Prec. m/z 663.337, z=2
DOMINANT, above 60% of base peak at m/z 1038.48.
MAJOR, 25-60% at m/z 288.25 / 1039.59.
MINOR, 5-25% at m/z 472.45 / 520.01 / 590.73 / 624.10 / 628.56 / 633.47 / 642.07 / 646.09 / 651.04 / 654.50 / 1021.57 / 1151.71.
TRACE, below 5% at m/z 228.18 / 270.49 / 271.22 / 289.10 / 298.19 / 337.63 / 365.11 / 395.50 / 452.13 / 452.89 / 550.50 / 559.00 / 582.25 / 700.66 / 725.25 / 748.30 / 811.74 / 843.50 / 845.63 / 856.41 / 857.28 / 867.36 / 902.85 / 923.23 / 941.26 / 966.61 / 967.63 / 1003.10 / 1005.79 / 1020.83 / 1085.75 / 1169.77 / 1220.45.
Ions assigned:
288.25,y2 +LR
228.18,b2 +VQ
1038.48,b9
1151.71,b10 +L
472.45,y8-H2O 2+
1021.57,b9-NH3
654.50,precursor-H2O 2+
1039.59,b9 isotope
Call: VQHSNSNRDLR
Reliability: near certain
Calculated mass: 1324.6596 Da | Intensity explained: 64% | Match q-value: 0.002 | Order taken from the database: V1-Q2, H3-D9

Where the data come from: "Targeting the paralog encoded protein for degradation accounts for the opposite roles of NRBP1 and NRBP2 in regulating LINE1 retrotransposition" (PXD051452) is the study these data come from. Sampled organism(s): Homo sapiens. Sample conditions: strain: MCF-7; material: cells; extract: immunoprecipitate, in-gel trypsin digest. enzyme=trypsin. MS2 resolution: low (0.5 m/z tolerance).